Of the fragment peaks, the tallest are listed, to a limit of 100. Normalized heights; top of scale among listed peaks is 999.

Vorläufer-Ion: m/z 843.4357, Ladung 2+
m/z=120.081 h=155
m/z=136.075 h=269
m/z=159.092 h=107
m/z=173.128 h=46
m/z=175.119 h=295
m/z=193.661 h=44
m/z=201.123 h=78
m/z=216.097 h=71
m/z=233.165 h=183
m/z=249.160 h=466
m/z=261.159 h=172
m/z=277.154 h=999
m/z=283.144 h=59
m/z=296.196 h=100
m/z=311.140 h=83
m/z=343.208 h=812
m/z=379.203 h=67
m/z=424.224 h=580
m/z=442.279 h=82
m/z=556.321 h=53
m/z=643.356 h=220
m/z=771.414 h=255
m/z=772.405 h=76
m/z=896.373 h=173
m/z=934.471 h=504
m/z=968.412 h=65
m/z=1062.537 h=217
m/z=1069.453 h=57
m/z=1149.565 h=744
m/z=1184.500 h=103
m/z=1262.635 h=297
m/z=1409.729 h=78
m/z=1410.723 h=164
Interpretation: IYFLSQYQSNVPAR (99%)
Modified residues: none | Chemical formula: C78H116N20O22 | Calculated mass: 1684.8573 Da | Error: -0.3 ppm | Share of listed intensity explained: 88% | Bond coverage: 11 of 13 | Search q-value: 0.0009 | Precursor neutral mass: 1684.857 Da | Order not fixed by the main ion series: I1-Y2, P12-A13
Peak assignments: 120.081 = immonium F; 136.075 = immonium Y; 173.128 = internal-LS-CO; 175.119 = y1+; 201.123 = internal-LS; 216.097 = internal-SQ; 233.165 = internal-FL-CO; 249.160 = a2+; 261.159 = internal-FL; 277.154 = b2+; 283.144 = internal-YF-CO; 311.140 = internal-YF; 343.208 = y3+; 424.224 = b3+; 442.279 = y4+; 556.321 = y5+; 643.356 = y6+; 771.414 = y7+; 934.471 = y8+; 1062.537 = y9+; 1149.565 = y10+; 1262.635 = y11+; 1409.729 = y12+

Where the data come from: The sample: organism: Medusavirus; material: purified virus particles; extract: whole virion proteins, tryptic digest; genome: AP018495. Protease: trypsin. The peptides were measured on Q Exactive Plus.